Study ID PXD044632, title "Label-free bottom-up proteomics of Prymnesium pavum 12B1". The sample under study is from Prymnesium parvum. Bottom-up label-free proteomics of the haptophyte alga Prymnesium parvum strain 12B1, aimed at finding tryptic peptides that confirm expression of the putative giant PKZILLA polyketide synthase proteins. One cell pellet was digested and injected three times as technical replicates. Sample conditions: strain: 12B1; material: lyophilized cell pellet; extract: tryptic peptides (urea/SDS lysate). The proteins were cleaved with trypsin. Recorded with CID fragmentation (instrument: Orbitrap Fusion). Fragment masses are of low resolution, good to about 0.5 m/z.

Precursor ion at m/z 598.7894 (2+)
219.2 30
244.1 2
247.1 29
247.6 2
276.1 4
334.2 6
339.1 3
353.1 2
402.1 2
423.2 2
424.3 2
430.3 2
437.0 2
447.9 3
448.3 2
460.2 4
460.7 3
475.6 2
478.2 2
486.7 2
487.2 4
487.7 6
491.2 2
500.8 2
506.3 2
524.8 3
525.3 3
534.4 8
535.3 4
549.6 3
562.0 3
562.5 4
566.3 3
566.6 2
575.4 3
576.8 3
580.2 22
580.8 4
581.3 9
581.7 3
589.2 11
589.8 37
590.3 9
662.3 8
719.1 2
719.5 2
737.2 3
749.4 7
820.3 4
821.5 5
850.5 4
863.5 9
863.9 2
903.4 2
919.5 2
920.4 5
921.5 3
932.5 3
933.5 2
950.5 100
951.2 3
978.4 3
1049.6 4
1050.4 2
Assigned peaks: 219.2 (a(2)); 247.1 (b(2)); 276.1 (y(2)); 334.2 (b(3)); 430.3 (b(4)-H2O); 460.2 (y(4)); 525.3 (y(10)^2+); 535.3 (b(5)); 575.4 (y(5)); 589.8 (parent-H2O^2+); 662.3 (y(6)); 749.4 (y(7)); 863.5 (y(8)); 903.4 (b(9)-H2O); 932.5 (y(9)-H2O); 950.5 (y(9)); 1049.6 (y(10)); 1050.4 (b(10))
What it could be:
- FVSNSSDALEK	0.99
Modifications: none; Elemental formula: C51H81N13O20; Error: -6.5 ppm; Explained intensity: 60%; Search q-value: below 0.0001; Organism: Prymnesium parvum